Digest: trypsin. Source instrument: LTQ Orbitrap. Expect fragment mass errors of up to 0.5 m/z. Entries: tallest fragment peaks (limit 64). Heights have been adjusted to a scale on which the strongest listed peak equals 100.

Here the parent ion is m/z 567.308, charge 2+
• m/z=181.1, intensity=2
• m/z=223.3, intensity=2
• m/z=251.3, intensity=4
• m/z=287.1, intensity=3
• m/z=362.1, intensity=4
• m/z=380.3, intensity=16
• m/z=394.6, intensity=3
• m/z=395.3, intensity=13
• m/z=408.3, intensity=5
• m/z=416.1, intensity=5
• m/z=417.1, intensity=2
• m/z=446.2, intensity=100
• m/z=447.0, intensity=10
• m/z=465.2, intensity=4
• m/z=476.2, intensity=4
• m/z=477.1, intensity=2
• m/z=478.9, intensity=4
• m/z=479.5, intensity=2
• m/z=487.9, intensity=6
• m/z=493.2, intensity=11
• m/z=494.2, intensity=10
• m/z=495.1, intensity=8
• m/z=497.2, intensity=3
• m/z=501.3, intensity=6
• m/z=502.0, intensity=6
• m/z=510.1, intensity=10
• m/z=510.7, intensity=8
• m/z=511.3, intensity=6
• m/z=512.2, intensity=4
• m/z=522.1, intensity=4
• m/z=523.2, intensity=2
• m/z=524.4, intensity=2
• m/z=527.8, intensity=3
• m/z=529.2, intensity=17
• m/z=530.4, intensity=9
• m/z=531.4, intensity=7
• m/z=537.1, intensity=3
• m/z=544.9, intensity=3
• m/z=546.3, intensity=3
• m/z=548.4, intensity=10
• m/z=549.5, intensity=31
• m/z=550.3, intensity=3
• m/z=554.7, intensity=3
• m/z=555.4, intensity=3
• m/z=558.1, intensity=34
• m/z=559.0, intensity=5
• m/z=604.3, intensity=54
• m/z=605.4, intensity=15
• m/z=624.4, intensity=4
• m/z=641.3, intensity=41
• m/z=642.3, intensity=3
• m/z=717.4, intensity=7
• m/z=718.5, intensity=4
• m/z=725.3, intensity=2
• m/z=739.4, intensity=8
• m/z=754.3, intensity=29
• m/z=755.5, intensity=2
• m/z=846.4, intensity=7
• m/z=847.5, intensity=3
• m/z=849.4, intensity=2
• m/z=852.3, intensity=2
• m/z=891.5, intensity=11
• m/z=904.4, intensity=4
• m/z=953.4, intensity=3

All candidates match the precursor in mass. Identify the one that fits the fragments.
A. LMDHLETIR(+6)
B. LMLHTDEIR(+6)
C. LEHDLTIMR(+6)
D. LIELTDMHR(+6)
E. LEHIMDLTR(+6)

Best fit: E
The b and y ions that match come to 8 for A, 5 for B, 9 for C, 4 for D and 15 for E.

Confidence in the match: 0.99
Assignments: 181.1 -> y1 +R(+6); 395.3 -> y3 +LT; 510.1 -> y4 +D; 641.3 -> y5 +M; 754.3 -> y6 +I; 891.5 -> y7 +H; 446.2 -> y7^2+; 380.3 -> b3 +LEH; 493.2 -> b4 +I; 739.4 -> b6 +MD; 852.3 -> b7 +L; 953.4 -> b8 +T; 362.1 -> b3-18; 465.2 -> a4; 558.1 -> p-18^2+; 642.3 -> y5 isotope; 755.5 -> y6 isotope